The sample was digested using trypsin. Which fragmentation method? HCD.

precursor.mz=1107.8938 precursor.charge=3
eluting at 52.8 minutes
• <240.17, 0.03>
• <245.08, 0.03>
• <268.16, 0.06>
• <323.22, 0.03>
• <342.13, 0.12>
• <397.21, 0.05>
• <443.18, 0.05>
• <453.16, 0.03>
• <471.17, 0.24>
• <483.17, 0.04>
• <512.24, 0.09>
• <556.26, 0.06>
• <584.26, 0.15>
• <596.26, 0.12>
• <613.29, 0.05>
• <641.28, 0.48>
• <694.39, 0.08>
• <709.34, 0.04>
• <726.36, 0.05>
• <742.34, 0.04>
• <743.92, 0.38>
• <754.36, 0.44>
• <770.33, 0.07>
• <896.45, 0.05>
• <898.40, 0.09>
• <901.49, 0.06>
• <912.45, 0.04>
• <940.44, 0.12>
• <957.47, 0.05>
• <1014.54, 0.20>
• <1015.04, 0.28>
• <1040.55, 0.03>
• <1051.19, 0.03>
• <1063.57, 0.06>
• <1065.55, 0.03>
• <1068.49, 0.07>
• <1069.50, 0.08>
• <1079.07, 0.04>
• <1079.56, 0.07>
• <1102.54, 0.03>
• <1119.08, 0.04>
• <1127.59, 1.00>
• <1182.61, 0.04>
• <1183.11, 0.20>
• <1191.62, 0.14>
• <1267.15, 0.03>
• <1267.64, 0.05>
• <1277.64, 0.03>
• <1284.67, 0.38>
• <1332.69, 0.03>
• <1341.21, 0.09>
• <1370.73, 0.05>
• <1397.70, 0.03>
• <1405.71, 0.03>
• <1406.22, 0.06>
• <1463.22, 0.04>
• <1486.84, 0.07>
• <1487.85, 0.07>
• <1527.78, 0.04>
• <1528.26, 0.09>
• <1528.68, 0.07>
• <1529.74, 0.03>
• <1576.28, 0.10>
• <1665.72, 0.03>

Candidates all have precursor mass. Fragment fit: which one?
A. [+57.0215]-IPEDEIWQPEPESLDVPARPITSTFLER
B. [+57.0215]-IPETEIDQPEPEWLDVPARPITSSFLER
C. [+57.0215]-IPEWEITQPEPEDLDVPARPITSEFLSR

A, that is, [+57.0215]-IPEDEIWQPEPESLDVPARPITSTFLER. Series b and y, matched ions: 22 for A, 5 for B and 5 for C.

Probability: 90%
Annotated peaks: y9 at 1063.57, y12++ at 694.39, y13 at 1486.84, y13++ at 743.92, y16++ at 901.49, y18++ at 1014.54, y19++ at 1079.07, y20++ at 1127.59, y21++ at 1191.62, y22++ at 1284.67, y23++ at 1341.21, y24++ at 1405.71, y25++ at 1463.22, y26++ at 1527.78, y27++ at 1576.28, y27+++ at 1051.19, b2 at 268.16, b3 at 397.21, b4 at 512.24, b5 at 641.28, b6 at 754.36, b7 at 940.44, b8 at 1068.49, y12-NH3 at 1370.73, y20-NH3++ at 1119.08, y21-H2O++ at 1182.61, y21-NH3++ at 1183.11, y23-NH3++ at 1332.69, a2 at 240.17, a5 at 613.29, a7 at 912.45, internal ED at 245.08, internal PED at 342.13, internal EPES at 443.18, internal PEDE at 471.17, internal PEDEI at 584.26, internal PEDEIW at 770.33, y18++ 13C at 1015.04, b8 13C at 1069.50, y19++ 13C at 1079.56, y24++ 13C at 1406.22, y13 13C at 1487.85